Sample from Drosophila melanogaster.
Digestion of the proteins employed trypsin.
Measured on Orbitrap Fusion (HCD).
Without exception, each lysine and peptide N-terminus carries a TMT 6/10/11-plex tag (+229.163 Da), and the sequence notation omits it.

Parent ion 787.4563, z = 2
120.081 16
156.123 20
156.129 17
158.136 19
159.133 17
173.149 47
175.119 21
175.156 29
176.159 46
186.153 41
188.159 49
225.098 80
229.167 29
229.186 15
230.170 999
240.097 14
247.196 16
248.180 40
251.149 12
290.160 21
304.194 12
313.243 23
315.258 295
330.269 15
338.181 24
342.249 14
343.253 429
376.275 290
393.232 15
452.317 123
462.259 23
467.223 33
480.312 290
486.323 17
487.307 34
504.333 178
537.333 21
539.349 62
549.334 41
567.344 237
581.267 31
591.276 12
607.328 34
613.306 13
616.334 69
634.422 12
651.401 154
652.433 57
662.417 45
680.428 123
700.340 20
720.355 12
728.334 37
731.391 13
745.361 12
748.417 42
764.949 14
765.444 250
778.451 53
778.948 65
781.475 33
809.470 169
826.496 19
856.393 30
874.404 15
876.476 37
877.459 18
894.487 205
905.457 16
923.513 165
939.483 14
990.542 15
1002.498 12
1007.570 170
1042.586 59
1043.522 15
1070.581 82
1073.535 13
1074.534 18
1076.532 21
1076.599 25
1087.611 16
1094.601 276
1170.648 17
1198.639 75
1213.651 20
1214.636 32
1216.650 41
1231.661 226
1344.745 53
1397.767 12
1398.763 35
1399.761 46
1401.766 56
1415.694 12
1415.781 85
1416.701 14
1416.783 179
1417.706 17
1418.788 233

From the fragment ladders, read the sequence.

The precursor's neutral mass is 1572.898 Da, given m/z 787.4563 and charge 2+.

For the y series, read from the C-terminus and start from water plus a proton (19.018):
y1 376.275: +357.257 = K(+229.16)
y2 504.333: +128.058 = Q
y3 651.401: +147.068 = F
y4 765.444: +114.043 = N
y5 894.487: +129.043 = E
y6 1007.570: +113.083 = L/I
y7 1094.601: +87.031 = S
y8 1231.661: +137.060 = H
Remainder from the last y ion to MH+: 342.24 = L/I with the terminal +229.16

b ladder, starting at 1.007 for a proton, read from the N-terminus:
b1 343.253: +342.246 = L/I with the terminal +229.16
b2 480.312: +137.059 = H
b3 567.344: +87.032 = S
b4 680.428: +113.084 = L/I
b5 809.470: +129.042 = E
b6 923.513: +114.043 = N
b7 1070.581: +147.068 = F
b8 1198.639: +128.058 = Q
From the last b ion to the whole peptide (MH+ - H2O): 357.26 = K(+229.16)

The sequence assigned to this spectrum is LHSLENFQK, and its computed mass is 1572.903 Da. Note that the steps do not separate L from I.

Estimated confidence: 99%
Fragment matches: 120.081 -> imm F | 225.098 -> internal HS | 230.170 -> intact tag | 315.258 -> a1 | 338.181 -> internal HSL | 343.253 -> b1 | 376.275 -> y1 | 452.317 -> a2 | 462.259 -> b6(2+) | 467.223 -> internal HSLE | 480.312 -> b2 | 486.323 -> y2-18 | 487.307 -> y2-17 | 504.333 -> y2 | 539.349 -> a3 | 549.334 -> b3-18 | 567.344 -> b3 | 607.328 -> y8-18(2+) | 616.334 -> y8(2+) | 651.401 -> y3 | 652.433 -> a4 | 662.417 -> b4-18 | 680.428 -> b4 | 748.417 -> y4-17 | 765.444 -> y4 | 778.451 -> prec-18(2+) | 778.948 -> prec-17(2+) | 781.475 -> a5 | 809.470 -> b5 | 876.476 -> y5-18 | 877.459 -> y5-17 | 894.487 -> y5 | 923.513 -> b6 | 990.542 -> y6-17 | 1007.570 -> y6 | 1042.586 -> a7 | 1070.581 -> b7 | 1076.599 -> y7-18 | 1094.601 -> y7 | 1170.648 -> a8 | 1198.639 -> b8 | 1213.651 -> y8-18 | 1214.636 -> y8-17 | 1231.661 -> y8